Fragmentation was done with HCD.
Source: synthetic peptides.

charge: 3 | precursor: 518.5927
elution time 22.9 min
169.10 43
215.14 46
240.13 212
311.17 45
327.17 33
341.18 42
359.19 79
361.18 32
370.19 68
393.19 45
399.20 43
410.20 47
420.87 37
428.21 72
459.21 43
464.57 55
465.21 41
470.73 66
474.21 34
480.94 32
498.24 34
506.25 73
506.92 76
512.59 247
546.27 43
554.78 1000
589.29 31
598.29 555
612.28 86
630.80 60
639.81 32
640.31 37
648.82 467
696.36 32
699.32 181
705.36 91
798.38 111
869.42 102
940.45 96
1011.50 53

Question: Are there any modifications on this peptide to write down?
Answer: No, none.

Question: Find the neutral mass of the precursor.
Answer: First m/z − 1.00728, then × 3: 1552.756 Da.

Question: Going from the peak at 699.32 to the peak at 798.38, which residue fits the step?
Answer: Peak-to-peak difference 99.06; matches valine (V), residue mass 99.07.

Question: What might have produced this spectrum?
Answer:
1. GSLTSPAAAVSNHGER	99%

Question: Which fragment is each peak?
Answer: int(PA) at 169.10; int(LT) at 215.14; b3-H2O at 240.13; int(PAAA) at 311.17; int(SPAA) at 327.17; b4-H2O at 341.18; b4 at 359.19; y3 at 361.18; b5-H2O at 428.21; y9^2 at 470.73; y4 at 498.24; y10^2 at 506.25; precursor-H2O^3 at 512.59; y11-NH3^2 at 546.27; y11^2 at 554.78; y12-H2O^2 at 589.29; y12^2 at 598.29; y5 at 612.28; y13-H2O^2 at 639.81; y13-NH3^2 at 640.31; y13^2 at 648.82; y14-H2O^2 at 696.36; y6 at 699.32; y14^2 at 705.36; y7 at 798.38; y8 at 869.42; y9 at 940.45; y10 at 1011.50

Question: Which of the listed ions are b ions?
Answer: b4.

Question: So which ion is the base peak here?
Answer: That peak, m/z 554.78, is y11^2: the last 11 residues (PAAAVSNHGER), charge 2+.

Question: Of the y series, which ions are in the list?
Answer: y3, y4, y5, y6, y7, y8, y9, y10, y11, y12, y13 and y14.

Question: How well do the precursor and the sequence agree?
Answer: Theory gives m/z 518.5937; the error is then -2.0 ppm.